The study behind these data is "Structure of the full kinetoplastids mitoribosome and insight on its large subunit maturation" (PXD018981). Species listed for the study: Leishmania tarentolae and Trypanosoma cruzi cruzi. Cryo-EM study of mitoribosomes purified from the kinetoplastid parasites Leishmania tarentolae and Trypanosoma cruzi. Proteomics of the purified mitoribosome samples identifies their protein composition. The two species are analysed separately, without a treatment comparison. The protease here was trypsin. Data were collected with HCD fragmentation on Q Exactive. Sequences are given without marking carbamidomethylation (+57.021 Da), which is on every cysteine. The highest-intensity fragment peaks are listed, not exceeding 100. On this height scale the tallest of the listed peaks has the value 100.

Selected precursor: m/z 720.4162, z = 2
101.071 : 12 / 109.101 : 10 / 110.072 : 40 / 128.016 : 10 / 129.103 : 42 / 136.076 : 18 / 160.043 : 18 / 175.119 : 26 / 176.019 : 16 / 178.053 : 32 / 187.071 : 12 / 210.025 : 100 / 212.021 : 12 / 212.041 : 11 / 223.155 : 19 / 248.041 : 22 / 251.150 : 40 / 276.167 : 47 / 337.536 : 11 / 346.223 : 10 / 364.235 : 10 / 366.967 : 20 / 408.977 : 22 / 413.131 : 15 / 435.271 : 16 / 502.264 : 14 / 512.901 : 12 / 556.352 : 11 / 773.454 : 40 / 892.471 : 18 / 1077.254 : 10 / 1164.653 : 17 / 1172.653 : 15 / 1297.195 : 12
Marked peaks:
- 175.119: y1 +R
- 276.167: y2 +T
- 502.264: y4 +PE
- 892.471: y7 +PHR
- 251.150: b2 +HL
- 364.235: b3 +L
- 435.271: b4 +A
- 1164.653: b10
- 1172.653: y10-NH3
- 346.223: b3-H2O
- 223.155: a2
- 110.072: imm(H)
Peptide: HLLAIPHRPETR, probability 99%
Molecular formula: C64H106N22O16; Share of listed intensity explained: 37%; Cleavages seen: 7 of 11; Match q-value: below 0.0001; Precursor neutral mass: 1438.818 Da